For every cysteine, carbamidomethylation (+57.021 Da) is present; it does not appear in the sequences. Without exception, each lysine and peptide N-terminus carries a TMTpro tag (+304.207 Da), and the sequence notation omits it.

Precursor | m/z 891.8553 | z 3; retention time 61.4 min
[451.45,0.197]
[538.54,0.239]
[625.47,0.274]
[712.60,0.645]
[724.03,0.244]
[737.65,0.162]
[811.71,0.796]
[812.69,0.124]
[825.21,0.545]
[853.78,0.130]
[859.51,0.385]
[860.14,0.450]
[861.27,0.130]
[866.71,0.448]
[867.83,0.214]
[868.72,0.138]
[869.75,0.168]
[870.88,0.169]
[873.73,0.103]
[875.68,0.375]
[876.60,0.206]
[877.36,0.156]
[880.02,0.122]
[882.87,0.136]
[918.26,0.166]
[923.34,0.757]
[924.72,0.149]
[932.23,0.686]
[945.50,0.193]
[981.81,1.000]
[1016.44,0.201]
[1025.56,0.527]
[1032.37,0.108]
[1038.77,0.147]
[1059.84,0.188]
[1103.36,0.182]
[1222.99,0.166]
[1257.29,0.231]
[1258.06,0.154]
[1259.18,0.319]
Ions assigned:
m/z 451.45: y1
m/z 538.54: y2
m/z 625.47: y3
m/z 712.60: y4
m/z 724.03: b7^2
m/z 737.65: b1
m/z 811.71: y5
m/z 812.69: y5+i
m/z 825.21: b9^2
m/z 866.71: b10-H2O^2
m/z 875.68: b10^2
m/z 923.34: b11-H2O^2
m/z 924.72: y6
m/z 932.23: b11^2
m/z 981.81: b12^2
m/z 1016.44: b13-H2O^2
m/z 1025.56: y7 or b13^2
m/z 1059.84: b14-H2O^2
m/z 1103.36: b15-H2O^2
Candidates: {"KPLIQEESDTIVSSSK": "99%"}
Modifications: only the fixed ones
Molecular formula: C99[13C]21H204N22[15N]6O38
Mass error: +0.8 ppm
Share of listed intensity explained: 66%
From protein: Nucleosome-remodeling factor subunit BPTF (BPTF, Q12830)
Protein positions: 1361-1376
Observed mass: 2672.544 Da
Residues whose order the peaks leave open: P2-E7, S8-D9

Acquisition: Origin (species): Homo sapiens. Recorded for this sample: strain: Ramos; material: cells. The digesting enzyme was trypsin. Note that fragmentation was by CID. Expect fragment mass errors of up to 0.5 m/z.